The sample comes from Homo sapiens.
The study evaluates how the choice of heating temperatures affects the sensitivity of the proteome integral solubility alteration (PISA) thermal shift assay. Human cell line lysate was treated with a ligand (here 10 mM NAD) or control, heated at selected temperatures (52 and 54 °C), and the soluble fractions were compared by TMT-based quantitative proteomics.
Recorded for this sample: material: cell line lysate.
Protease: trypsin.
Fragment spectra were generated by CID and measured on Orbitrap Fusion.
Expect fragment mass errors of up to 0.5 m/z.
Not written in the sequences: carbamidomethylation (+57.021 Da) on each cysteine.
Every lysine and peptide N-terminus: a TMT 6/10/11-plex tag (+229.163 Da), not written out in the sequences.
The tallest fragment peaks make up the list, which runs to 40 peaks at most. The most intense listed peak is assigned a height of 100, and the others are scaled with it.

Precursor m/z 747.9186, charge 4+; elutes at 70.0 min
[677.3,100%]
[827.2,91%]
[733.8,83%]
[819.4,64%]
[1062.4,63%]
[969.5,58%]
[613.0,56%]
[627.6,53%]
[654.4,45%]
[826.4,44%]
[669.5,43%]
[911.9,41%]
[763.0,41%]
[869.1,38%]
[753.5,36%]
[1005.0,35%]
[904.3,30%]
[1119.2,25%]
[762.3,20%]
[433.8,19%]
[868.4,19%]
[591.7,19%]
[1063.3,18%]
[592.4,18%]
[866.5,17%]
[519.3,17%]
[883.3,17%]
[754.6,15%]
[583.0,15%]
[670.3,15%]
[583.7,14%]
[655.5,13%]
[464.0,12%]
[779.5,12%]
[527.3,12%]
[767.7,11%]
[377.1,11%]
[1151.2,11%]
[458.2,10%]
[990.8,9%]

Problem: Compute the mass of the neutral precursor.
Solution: In daltons, 2987.645, from (m/z − 1.00728) × 4.

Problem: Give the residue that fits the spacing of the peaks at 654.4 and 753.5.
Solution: Peak-to-peak difference 99.1; matches valine (V), residue mass 99.1.

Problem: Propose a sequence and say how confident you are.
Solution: DIPVVIDADGLWLVAQQPALIHGYR
Confidence in the match: very high
Other contenders: none

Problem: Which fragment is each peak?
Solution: y8++ 464.0, y10++ 591.7, y12++ 677.3, y13++ 733.8, y14++ 826.4, y15++ 883.3, y16++ 911.9, y17++ 969.5, y19++ 1062.4, y21+++ 779.5, b2+ 458.2, b4+ 654.4, b5+ 753.5, b6+ 866.5, b6++ 433.8, b12++ 762.3, b13++ 819.4, b14++ 868.4, b15++ 904.3, a3+ 527.3, y3-H2O+ or b5++ 377.1, b4+ 13C 655.5, b5+ 13C 754.6